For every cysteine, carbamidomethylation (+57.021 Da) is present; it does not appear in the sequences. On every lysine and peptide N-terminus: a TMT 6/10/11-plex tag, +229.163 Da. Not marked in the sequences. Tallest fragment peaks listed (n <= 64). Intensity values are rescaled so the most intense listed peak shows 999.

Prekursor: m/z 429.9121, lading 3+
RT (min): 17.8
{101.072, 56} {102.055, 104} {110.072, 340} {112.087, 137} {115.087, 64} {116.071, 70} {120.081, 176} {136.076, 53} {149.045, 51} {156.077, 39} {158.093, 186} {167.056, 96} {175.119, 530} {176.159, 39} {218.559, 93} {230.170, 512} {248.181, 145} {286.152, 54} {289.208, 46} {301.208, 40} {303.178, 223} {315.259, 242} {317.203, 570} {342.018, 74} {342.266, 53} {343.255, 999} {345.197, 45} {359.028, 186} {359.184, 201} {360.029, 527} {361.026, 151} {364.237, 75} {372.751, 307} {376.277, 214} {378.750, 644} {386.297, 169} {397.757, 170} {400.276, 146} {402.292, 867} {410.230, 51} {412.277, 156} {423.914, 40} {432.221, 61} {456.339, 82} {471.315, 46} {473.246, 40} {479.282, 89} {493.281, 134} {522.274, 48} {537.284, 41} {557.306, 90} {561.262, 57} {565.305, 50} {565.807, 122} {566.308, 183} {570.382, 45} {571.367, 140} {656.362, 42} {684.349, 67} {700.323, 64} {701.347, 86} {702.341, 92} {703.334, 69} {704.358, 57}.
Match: LLDREEQR
Reliability: 80%
Also possible: ILDREEQR (20%)
Annotation (top candidate): 101.07 -> immonium Q | 102.06 -> immonium E | 112.09 -> immonium R-17 | 158.09 -> y_1-17 | 175.12 -> y_1 | 230.17 -> tag ion | 286.15 -> y_2-17 | 303.18 -> y_2 | 315.26 -> a_1 | 343.26 -> b_1 | 359.18 -> y_5^2 | 364.24 -> b_4^2 | 423.91 -> precursor-18^3 | 432.22 -> y_3 | 456.34 -> b_2 | 473.25 -> y_7^2 | 493.28 -> b_6^2 | 557.31 -> b_7^2 | 561.26 -> y_4 | 571.37 -> b_3

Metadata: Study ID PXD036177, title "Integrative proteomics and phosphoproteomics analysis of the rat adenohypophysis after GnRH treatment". The sample analysed here came from Rattus norvegicus. Enzyme: trypsin. The peptide ions were fragmented by HCD; the mass spectrometer was Q Exactive HF.